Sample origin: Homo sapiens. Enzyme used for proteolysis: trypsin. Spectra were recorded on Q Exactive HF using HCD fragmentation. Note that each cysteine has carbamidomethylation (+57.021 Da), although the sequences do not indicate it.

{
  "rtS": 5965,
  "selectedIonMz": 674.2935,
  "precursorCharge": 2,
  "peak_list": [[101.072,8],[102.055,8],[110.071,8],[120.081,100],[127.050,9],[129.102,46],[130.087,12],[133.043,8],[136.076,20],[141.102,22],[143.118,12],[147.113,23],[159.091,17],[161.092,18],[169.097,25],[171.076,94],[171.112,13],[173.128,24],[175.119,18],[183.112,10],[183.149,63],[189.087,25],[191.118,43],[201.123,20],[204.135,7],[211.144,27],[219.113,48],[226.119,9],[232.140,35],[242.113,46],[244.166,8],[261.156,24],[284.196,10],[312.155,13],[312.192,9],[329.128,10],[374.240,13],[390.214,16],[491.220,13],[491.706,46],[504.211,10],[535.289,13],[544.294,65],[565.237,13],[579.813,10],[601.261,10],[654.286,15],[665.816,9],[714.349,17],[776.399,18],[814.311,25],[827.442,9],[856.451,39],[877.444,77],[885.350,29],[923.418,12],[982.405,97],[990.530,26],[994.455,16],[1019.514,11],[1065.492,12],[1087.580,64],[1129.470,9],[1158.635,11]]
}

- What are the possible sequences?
  AFFPACYSGDGR, 99%

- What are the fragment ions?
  {"120.081": "imm. F", "133.043": "imm. C(cam)", "136.076": "imm. Y", "175.119": "y1", "191.118": "a2", "219.113": "b2", "232.140": "y2", "329.128": "internal-PAC", "491.220": "y5", "491.706": "y9 2+", "565.237": "y10 2+", "654.286": "y6", "814.311": "y7", "885.350": "y8", "982.405": "y9", "1129.470": "y10"}

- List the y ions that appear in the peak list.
  y1, y2, y5, y6, y7, y8, y9 and y10.